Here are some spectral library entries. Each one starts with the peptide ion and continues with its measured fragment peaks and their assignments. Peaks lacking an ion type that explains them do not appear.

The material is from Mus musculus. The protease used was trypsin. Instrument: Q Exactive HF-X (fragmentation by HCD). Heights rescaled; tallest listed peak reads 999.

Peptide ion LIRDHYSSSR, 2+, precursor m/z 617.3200
86.10 371 immonium L/I
110.07 253 immonium H
112.09 168 immonium R-NH3
175.12 682 y1
199.18 293 a2
383.27 135 b3
436.22 72 y4
495.72 95 y8-NH3 2+
498.30 510 b4
599.28 196 y5
608.31 364 precursor-H2O 2+
608.81 999 precursor-NH3 2+
736.33 543 y6
798.43 100 b6
833.35 87 y7-H2O
851.36 215 y7
Confidence: 99%

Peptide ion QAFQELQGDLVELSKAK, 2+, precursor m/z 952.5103
147.11 228 y1
172.11 312 a2
182.09 206 b2-H2O
200.10 517 b2
258.11 337 int. QE
276.13 460 int. FQ
330.14 240 b3-NH3
346.25 151 y3
347.17 665 b3
371.19 161 int. QEL
405.18 293 int. FQE
433.28 417 y4
457.22 137 b4-H2O
458.20 360 b4-NH3
546.36 313 y5
587.24 687 b5-NH3
604.27 212 b5
675.40 422 y6
700.33 170 b6-NH3
717.36 164 b6
774.47 188 y7
828.39 109 b7-NH3
852.96 281 y15 2+
887.56 225 y8
943.50 597 precursor-H2O 2+
944.00 999 precursor-NH3 2+
1059.60 906 y10
1170.64 333 y11-NH3
1187.66 624 y11
1300.75 495 y12
1429.79 378 y13
1557.86 165 y14
Confidence: 99%

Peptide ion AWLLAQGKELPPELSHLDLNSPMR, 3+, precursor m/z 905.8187
195.11 121 int. PP
211.14 292 int. LP
230.13 163 a2
258.12 867 b2
371.21 632 b3
484.30 153 b4
541.77 175 y9 2+
604.29 100 y5
683.38 87 b6
717.37 295 y6
782.42 188 y21 3+
803.41 999 y14 2+
832.40 506 y7
945.48 455 y8
1017.03 273 y18 2+
1017.53 371 y18 2+ iso1
1082.54 252 y9
1110.63 355 b10
1116.58 282 y20 2+
1169.57 292 y10
1411.70 74 y12
1508.76 230 y13
1605.80 598 y14
Confidence: 99%

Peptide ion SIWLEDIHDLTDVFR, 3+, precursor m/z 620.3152
159.09 562 immonium W
173.13 999 a2
175.12 167 y1
201.12 199 b2
272.18 204 int. IW-CO
300.17 144 int. IW
358.16 90 int. LED
421.26 150 y3
501.75 169 y8 2+
544.24 70 int. WLED
558.30 68 y9 2+
637.34 67 y5
680.33 99 y11 2+
736.87 176 y12 2+
750.42 167 y6
821.40 94 y13-NH3 2+
829.92 165 y13 2+
865.44 267 y7
1002.50 268 y8
1115.58 80 y9
1230.61 45 y10
1359.65 84 y11
Confidence: 99%